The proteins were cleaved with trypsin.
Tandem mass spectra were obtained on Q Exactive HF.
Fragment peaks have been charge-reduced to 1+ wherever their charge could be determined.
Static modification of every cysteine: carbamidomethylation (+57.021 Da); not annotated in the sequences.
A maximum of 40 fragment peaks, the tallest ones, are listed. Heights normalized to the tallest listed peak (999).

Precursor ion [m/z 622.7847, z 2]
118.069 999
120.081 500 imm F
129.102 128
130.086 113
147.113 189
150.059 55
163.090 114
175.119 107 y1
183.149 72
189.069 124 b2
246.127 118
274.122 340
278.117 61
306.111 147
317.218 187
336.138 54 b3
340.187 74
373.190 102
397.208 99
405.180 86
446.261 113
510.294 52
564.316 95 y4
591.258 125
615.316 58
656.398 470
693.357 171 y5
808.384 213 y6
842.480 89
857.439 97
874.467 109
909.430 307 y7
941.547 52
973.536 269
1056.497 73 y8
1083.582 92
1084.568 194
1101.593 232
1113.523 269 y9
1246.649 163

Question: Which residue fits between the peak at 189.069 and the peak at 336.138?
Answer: With a residue mass of 147.068, phenylalanine (F) matches the gap of 147.069.

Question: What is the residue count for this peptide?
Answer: Length: 10 residues.

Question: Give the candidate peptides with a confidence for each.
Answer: MGFTDEFLER
Probability correct: 0.99

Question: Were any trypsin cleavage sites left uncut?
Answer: There are none.

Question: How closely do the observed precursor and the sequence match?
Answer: The theoretical value, m/z 622.7844, yields a relative error of +0.4 ppm.

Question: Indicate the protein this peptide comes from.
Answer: Glucose-6-phosphate isomerase (LOC100828035, I1IQV5), residues 109 to 118.

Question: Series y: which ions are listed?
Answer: y1, y4, y5, y6, y7, y8 and y9.